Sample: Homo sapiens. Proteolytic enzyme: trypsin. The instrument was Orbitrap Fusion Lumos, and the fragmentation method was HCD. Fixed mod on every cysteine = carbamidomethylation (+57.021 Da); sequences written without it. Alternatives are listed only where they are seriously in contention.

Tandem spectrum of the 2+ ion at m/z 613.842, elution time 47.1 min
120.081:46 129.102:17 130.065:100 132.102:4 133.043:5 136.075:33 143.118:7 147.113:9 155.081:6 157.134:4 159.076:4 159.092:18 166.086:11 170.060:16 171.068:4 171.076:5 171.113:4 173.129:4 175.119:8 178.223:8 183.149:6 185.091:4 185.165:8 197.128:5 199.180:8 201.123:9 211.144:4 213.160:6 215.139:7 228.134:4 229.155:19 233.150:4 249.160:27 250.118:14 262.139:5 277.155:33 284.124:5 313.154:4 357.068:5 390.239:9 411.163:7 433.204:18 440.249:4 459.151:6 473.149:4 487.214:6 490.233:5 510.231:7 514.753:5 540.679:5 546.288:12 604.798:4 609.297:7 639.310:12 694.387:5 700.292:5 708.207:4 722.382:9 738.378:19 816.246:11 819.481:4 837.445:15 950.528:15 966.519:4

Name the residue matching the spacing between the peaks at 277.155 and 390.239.
Here the gap is 113.084, a match for leucine or isoleucine (L/I) with its residue mass of 113.084.

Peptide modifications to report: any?
No reportable modification.

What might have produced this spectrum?
YLIVVTDGHPL - 99%

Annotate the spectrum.
immonium Y (136.075) | b2 (277.155) | a2 (249.160) | y7 (738.378) | y2 (229.155) | y8 (837.445) | y9 (950.528) | y6 (639.310) | b3 (390.239) | int TDGH (411.163) | y2-H2O (211.144) | y1 (132.102)

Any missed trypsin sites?
No.

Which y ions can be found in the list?
y1, y2, y6, y7, y8 and y9.

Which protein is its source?
Collagen alpha-1(VI) chain (COL6A1, P12109), residues 152 to 162.

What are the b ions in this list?
b2 and b3.